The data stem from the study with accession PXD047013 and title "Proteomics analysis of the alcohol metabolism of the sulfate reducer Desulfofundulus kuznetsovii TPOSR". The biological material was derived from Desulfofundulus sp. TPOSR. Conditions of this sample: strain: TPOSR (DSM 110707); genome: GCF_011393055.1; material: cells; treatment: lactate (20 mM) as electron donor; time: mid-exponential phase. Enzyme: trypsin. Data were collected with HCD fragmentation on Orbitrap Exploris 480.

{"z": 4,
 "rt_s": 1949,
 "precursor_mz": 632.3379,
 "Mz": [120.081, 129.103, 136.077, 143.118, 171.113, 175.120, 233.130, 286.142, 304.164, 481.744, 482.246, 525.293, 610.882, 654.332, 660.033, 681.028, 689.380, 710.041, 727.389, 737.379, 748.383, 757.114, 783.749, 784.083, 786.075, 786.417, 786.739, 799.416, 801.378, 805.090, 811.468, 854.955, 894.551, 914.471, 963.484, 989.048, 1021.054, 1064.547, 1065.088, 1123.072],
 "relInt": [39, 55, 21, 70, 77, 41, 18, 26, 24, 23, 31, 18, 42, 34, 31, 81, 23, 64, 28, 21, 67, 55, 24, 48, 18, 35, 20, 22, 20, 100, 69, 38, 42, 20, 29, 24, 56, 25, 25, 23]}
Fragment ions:
120.081  immonium F
143.118  a2
171.113  b2
175.120  y1
286.142  internal-GLD
525.293  y4
654.332  y5
681.028  y17^3
710.041  y18^3
748.383  y19^3
786.075  y20^3
786.417  y20^3+i
801.378  y6
805.090  y21^3
1021.054  y17^2
1064.547  y18^2
Putative IDs:
* IGLDSPEAVRKGFIEIM(ox)ENVHR (0.90)
Formula: C110H180N32O34S
Calculated monoisotopic mass: 2525.3060 Da
Error: +6.5 ppm
Bonds covered: 9 of 21
Precursor neutral mass: 2525.322 Da
Residues whose order the peaks leave open: P6-I16, N19-H21